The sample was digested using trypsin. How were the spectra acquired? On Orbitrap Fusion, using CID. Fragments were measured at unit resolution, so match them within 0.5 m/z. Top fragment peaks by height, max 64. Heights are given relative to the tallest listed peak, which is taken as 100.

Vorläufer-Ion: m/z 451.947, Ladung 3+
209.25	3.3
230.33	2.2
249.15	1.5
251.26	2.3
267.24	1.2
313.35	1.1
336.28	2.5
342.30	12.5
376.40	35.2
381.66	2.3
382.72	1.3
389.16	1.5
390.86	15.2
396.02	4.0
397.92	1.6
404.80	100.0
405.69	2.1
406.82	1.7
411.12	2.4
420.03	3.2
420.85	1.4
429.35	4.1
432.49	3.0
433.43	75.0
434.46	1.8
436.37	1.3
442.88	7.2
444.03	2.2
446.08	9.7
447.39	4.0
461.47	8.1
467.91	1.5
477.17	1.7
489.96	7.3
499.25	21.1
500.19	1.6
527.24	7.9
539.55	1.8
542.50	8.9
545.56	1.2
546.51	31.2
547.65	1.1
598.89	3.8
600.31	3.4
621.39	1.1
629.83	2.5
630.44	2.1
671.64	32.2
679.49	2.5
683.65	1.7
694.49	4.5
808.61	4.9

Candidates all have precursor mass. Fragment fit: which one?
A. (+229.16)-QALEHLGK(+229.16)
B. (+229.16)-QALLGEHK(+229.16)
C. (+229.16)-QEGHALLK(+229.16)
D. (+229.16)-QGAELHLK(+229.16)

Candidate A.

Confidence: 0.99
Ions assigned: 336.28 = b4²⁺ | 342.30 = y4²⁺ | 376.40 = y1 | 404.80 = b5²⁺ | 429.35 = b2 | 433.43 = y2 | 434.46 = y2+i | 446.08 = prec-H2O³⁺ | 461.47 = b6²⁺ | 499.25 = y7²⁺ | 542.50 = b3 | 546.51 = y3 | 547.65 = y3+i | 671.64 = b4 | 808.61 = b5